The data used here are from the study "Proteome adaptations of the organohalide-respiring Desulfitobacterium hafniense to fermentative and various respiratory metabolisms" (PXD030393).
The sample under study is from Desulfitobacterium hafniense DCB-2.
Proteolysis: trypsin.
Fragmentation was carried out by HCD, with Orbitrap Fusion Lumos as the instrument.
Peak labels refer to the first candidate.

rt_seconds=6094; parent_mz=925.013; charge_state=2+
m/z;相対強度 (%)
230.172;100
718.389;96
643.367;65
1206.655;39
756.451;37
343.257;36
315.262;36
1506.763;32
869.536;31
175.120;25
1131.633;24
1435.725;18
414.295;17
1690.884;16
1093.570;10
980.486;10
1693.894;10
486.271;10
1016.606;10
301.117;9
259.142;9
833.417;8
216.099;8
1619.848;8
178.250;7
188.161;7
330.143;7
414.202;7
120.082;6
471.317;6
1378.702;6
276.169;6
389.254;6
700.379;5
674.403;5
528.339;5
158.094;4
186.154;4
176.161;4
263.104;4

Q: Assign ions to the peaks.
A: 175.120: y1 +R, 276.169: y2 +T, 389.254: y3 +L, 718.389: y6 +SQN, 833.417: y7 +D, 980.486: y8 +F, 1093.570: y9 +L, 1206.655: y10 +I, 1378.702: y12 +GD, 1435.725: y13 +G, 1506.763: y14 +A, 343.257: b1 +[TMT6plex]-I, 414.295: b2 +A, 471.317: b3 +G, 528.339: b4 +G, 643.367: b5 +D, 756.451: b6 +I, 869.536: b7 +L, 1016.606: b8 +F, 1131.633: b9 +D, 158.094: y1-NH3, 259.142: y2-NH3, 486.271: y4-NH3, 700.379: y6-H2O, 315.262: a1, 216.099: int. SQ, 263.104: int. FD, 301.117: int. AGGD, 330.143: int. SQN, 120.082: Imm-F, 230.172: whole tag

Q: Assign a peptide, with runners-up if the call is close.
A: [TMT6plex]-IAGGDILFDSQNLTR
Match probability: 0.99

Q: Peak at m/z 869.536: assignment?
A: The signal at m/z 869.536 is annotated b7: the first 7 residues (IAGGDIL), charge 1+.